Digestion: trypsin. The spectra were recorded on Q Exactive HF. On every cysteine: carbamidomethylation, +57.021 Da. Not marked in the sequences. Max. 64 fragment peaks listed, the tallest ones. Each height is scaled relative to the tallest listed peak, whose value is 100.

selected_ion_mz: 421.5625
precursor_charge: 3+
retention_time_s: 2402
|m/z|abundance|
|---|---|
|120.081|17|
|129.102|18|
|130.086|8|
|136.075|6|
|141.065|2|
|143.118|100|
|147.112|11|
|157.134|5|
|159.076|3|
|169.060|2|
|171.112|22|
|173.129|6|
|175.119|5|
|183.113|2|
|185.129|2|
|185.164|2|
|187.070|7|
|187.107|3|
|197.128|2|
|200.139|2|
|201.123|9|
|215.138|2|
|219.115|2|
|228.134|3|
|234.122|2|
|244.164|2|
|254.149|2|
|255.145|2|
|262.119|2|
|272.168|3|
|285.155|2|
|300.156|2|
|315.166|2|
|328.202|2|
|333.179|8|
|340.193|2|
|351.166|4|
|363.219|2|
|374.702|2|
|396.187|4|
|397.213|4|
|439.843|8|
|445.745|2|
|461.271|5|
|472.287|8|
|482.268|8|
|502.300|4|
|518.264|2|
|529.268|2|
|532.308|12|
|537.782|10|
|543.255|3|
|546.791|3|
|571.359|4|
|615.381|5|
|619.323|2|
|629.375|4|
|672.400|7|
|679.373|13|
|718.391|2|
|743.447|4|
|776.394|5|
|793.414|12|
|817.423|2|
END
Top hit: GLEGLNFAKGEK
ID confidence: 0.99
Mods: none
Chemical formula: C56H91N15O18
Monoisotopic mass: 1261.6667 Da
Bonds covered: 8 of 11
Neutral mass: 1261.666 Da
Marked peaks: 147.112 is y1, 333.179 is y3, 461.271 is y4, 532.308 is y5, 679.373 is y6, 340.193 is y6^2, 793.414 is y7, 397.213 is y7^2, 482.268 is y9^2, 546.791 is y10^2, 171.112 is b2, 300.156 is b3, 129.102 is y1-H2O, 130.086 is y1-NH3, 315.166 is y3-H2O, 776.394 is y7-NH3, 537.782 is y10-H2O^2, 143.118 is a2, 159.076 is int. EG-CO, 169.060 is int. EG-H2O, 187.070 is int. EG, 200.139 is int. AK, 219.115 is int. FA, 228.134 is int. LN, 234.122 is int. NF-CO, 262.119 is int. NF, 285.155 is int. GLN, 120.081 is imm(F)